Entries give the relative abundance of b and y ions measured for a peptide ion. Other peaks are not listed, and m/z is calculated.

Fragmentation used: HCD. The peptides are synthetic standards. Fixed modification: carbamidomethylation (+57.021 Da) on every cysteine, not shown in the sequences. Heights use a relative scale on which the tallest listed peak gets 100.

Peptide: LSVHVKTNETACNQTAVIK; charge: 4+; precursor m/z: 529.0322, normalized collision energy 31
147.11;65 = y(1)
201.12;17 = b(2)
260.20;72 = y(2)
359.27;32 = y(3)
394.22;4 = b(11)³⁺
430.30;77 = y(4)
437.25;20 = b(4)
485.57;3 = b(13)³⁺
504.78;9 = b(9)²⁺
528.26;4 = b(14)³⁺
531.35;100 = y(5)
536.32;21 = b(5)
555.30;34 = b(10)²⁺
590.82;74 = b(11)²⁺
659.41;16 = y(6)
670.84;22 = b(12)²⁺
727.86;15 = b(13)²⁺
773.45;11 = y(7)
791.89;4 = b(14)²⁺
879.50;3 = b(8)
1008.55;4 = b(9)
1180.63;4 = b(11)

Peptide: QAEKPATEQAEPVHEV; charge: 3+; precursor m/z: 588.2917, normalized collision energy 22
200.10;10 = b(2)
247.13;2 = y(2)
290.66;23 = y(5)²⁺
329.15;6 = b(3)
355.18;4 = y(6)²⁺
384.19;18 = y(3)
390.70;4 = y(7)²⁺
428.21;16 = b(8)²⁺
454.73;14 = y(8)²⁺
492.24;15 = b(9)²⁺
519.25;32 = y(9)²⁺
527.76;14 = b(10)²⁺
569.77;2 = y(10)²⁺
580.31;100 = y(5)
592.28;17 = b(11)²⁺
625.33;2 = b(6)
640.81;2 = b(12)²⁺
653.82;8 = y(12)²⁺
690.34;2 = b(13)²⁺
709.35;50 = y(6)
717.86;6 = y(13)²⁺
726.38;3 = b(7)
758.87;2 = b(14)²⁺
780.39;46 = y(7)
782.39;19 = y(14)²⁺
817.90;5 = y(15)²⁺
855.42;11 = b(8)
908.45;14 = y(8)
1037.49;9 = y(9)

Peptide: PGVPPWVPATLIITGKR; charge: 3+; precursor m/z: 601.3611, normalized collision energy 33
155.08;81 = b(2)
175.12;16 = y(1)
254.15;28 = b(3)
351.20;18 = b(4)
461.28;26 = y(4)
535.34;51 = y(10)²⁺
574.37;57 = y(5)
634.33;40 = b(6)
687.45;34 = y(6)
726.44;20 = y(13)²⁺
733.40;43 = b(7)
774.97;100 = y(14)²⁺
1069.67;62 = y(10)
1115.62;16 = b(11)

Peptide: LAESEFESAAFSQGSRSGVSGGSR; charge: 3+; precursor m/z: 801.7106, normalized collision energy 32
175.12;14 = y(1)
185.13;57 = b(2)
314.17;16 = b(3)
376.19;4 = y(4)
401.20;5 = b(4)
503.75;7 = y(11)²⁺
530.25;6 = b(5)
567.78;7 = y(12)²⁺
611.30;18 = y(13)²⁺
619.32;4 = y(7)
684.83;27 = y(14)²⁺
706.35;5 = y(8)
720.35;45 = y(15)²⁺
755.87;42 = y(16)²⁺
799.39;99 = y(17)²⁺
806.36;4 = b(7)
863.91;81 = y(18)²⁺
937.44;100 = y(19)²⁺
1001.96;34 = y(20)²⁺
1045.48;64 = y(21)²⁺
1110.00;31 = y(22)²⁺
1145.52;14 = y(23)²⁺

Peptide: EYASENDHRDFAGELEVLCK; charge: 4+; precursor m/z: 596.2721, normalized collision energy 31
147.11;25 = y(1)
210.62;2 = y(3)²⁺
260.15;10 = y(4)²⁺
293.11;6 = b(2)
307.14;100 = y(2)
381.21;2 = y(6)²⁺
420.23;79 = y(3)
519.30;90 = y(4)
551.73;2 = b(9)²⁺
601.62;2 = y(15)³⁺
648.34;69 = y(5)
673.65;15 = y(17)³⁺
682.78;3 = b(11)²⁺
697.33;25 = y(18)³⁺
718.30;2 = b(12)²⁺
746.81;9 = b(13)²⁺
761.42;21 = y(6)
787.39;10 = y(13)²⁺
811.33;29 = b(14)²⁺
867.87;5 = b(15)²⁺
932.39;8 = b(16)²⁺
947.49;7 = y(8)
966.45;3 = y(16)²⁺

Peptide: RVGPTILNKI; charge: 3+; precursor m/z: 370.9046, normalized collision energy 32
132.10;11 = y(1)
256.18;6 = b(2)
260.20;34 = y(2)
313.20;100 = b(3)
374.24;25 = y(3)
399.76;4 = y(7)²⁺
487.32;23 = y(4)
511.30;64 = b(5)
624.38;13 = b(6)

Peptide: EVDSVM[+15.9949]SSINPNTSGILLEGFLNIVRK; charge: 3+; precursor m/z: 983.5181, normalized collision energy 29
147.11;8 = y(1)
229.12;16 = b(2)
303.21;9 = y(2)
344.15;7 = b(3)
431.18;18 = b(4)
473.80;5 = y(8)²⁺
530.25;9 = b(5)
629.41;10 = y(5)
651.40;6 = y(11)²⁺
677.28;5 = b(6)
742.49;7 = y(6)
830.49;6 = y(15)²⁺
887.51;8 = y(16)²⁺
936.04;100 = y(17)²⁺
993.06;73 = y(18)²⁺
1049.60;45 = y(19)²⁺
1075.63;25 = y(9)
1093.12;45 = y(20)²⁺
1136.64;66 = y(21)²⁺
1188.71;25 = y(10)
1210.15;77 = y(22)²⁺
1259.69;11 = y(23)²⁺

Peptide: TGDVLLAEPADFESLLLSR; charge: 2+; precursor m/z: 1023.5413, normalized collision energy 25
175.12;2 = y(1)
262.15;5 = y(2)
274.10;10 = b(3)
373.17;16 = b(4)
375.24;5 = y(3)
486.26;32 = b(5)
488.32;4 = y(4)
599.34;26 = b(6)
624.34;2 = y(11)²⁺
670.38;21 = b(7)
688.44;3 = y(6)
688.86;1 = y(12)²⁺
780.92;1 = y(14)²⁺
799.42;36 = b(8)
817.48;2 = y(7)
837.46;2 = y(15)²⁺
896.47;1 = b(9)
964.55;4 = y(8)
967.51;1 = b(10)
1079.57;3 = y(9)
1150.61;3 = y(10)
1229.60;1 = b(12)
1247.66;100 = y(11)
1376.71;33 = y(12)
1447.74;40 = y(13)
1560.83;18 = y(14)
1671.85;1 = b(16)
1673.91;3 = y(15)

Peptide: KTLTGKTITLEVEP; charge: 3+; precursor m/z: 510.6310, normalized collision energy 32
116.07;100 = y(1)
230.15;2 = b(2)
245.11;1 = y(2)
343.23;2 = b(3)
344.18;4 = y(3)
444.28;4 = b(4)
472.79;3 = b(9)²⁺
501.30;3 = b(5)
593.86;17 = b(11)²⁺
629.40;9 = b(6)
643.39;10 = b(12)²⁺
707.91;2 = b(13)²⁺
730.45;1 = b(7)
843.53;4 = b(8)
944.58;3 = b(9)
1057.66;3 = b(10)
1186.70;5 = b(11)